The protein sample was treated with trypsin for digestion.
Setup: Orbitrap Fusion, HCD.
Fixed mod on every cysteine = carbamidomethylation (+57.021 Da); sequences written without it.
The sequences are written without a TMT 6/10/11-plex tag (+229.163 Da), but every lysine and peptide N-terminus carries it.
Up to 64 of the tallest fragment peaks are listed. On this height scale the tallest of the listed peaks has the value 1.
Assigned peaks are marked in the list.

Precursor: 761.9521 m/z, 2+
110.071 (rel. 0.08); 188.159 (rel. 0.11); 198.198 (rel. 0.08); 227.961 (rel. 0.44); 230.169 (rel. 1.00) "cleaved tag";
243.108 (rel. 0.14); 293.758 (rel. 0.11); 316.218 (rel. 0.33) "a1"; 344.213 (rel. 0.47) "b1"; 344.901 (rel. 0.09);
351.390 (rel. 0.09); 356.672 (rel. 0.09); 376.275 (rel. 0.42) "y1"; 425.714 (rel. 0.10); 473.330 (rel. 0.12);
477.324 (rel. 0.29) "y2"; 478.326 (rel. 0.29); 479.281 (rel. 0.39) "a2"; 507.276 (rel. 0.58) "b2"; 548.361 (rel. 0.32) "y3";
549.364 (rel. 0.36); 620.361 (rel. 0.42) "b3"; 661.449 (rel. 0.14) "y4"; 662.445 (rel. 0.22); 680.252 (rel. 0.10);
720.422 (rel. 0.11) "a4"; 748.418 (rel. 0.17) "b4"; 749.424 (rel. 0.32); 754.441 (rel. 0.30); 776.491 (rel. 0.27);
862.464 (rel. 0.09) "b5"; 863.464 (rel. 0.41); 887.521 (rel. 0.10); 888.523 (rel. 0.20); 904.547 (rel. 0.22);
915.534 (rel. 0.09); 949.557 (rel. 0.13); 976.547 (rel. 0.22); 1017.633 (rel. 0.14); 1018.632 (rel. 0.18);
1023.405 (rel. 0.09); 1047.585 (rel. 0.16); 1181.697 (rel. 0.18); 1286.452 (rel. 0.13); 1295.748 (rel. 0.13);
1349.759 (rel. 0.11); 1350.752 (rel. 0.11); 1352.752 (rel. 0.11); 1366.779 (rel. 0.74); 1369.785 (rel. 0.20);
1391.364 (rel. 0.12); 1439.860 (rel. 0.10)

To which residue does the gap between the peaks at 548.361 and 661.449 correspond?
A difference of 113.088 is observed; it matches leucine or isoleucine (L/I), residue mass 113.084.

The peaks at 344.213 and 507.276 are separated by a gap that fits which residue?
The residue matching the gap of 163.063 is tyrosine (Y), residue mass 163.063.

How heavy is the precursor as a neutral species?
Neutral mass = 2 × (m/z − 1.00728) = 1521.890 Da.

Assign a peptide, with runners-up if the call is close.
  NYLQNLATK | 0.99

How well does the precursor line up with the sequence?
With a calculated m/z of 761.9533, the error comes to -1.6 ppm.

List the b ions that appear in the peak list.
b1, b2, b3, b4 and b5.

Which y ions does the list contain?
y1, y2, y3 and y4.

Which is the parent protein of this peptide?
Tiggrin (Tig, Q9VMD9), residues 595 to 603.